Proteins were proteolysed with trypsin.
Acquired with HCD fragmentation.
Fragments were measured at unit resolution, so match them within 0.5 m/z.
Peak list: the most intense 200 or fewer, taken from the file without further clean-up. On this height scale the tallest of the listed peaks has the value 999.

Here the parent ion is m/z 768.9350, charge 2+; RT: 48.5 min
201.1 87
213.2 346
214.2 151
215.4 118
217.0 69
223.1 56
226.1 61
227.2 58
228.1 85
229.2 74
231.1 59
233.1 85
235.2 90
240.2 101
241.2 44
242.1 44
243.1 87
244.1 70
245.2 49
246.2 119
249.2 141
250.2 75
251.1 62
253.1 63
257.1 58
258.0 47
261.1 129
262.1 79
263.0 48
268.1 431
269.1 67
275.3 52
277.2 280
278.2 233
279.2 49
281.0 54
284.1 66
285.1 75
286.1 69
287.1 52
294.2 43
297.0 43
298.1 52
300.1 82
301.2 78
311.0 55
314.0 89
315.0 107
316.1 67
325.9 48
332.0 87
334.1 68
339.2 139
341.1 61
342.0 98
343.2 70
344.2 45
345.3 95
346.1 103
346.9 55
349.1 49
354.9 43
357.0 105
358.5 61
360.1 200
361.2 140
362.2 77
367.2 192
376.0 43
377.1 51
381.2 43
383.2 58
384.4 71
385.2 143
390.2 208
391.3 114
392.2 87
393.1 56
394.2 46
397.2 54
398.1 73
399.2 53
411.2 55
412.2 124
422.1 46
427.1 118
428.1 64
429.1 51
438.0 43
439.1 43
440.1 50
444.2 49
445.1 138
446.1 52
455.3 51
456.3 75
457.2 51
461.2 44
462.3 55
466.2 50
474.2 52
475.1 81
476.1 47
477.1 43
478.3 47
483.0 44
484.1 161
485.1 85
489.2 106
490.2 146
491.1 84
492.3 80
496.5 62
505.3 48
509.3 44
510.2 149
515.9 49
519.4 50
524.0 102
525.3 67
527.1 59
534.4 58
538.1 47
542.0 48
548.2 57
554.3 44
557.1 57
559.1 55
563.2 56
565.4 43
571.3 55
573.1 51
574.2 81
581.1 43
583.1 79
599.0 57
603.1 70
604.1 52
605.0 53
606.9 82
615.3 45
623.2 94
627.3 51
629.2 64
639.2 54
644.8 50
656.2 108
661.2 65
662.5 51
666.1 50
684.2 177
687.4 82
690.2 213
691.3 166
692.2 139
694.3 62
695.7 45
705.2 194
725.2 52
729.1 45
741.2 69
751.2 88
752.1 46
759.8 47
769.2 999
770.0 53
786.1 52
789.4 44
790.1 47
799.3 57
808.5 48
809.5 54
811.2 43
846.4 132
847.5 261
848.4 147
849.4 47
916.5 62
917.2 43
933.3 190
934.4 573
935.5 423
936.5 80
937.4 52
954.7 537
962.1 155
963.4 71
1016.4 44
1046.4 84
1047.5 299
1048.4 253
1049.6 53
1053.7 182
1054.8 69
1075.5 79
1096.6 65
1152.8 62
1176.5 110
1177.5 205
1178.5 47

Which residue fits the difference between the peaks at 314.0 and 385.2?
The step is 71.2; alanine (A) has residue mass 71.0 and matches it.

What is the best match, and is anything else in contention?
TDPAVVPAVIEIANK (confidence 99%)

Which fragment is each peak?
| m/z | ion |
|---|---|
| 261.1 | y2 |
| 687.4 | y6 |
| 954.7 | y9 |
| 1053.7 | y10 |
| 1152.8 | y11 |
| 217.0 | b2 |
| 314.0 | b3 |
| 385.2 | b4 |
| 367.2 | b4-H2O |
| 466.2 | b5-H2O |
| 565.4 | b6-H2O |
| 456.3 | a5 |
| 1054.8 | y10 13C |

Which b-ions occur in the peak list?
b2, b3 and b4.

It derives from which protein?
Putative sporulation hydrolase CotR (cotR, O06996), residues 289 to 303.

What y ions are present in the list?
y2, y6, y9, y10 and y11.

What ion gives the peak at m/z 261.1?
The ion observed at m/z 261.1 is y2. It represents the last 2 residues (NK), charge 1+.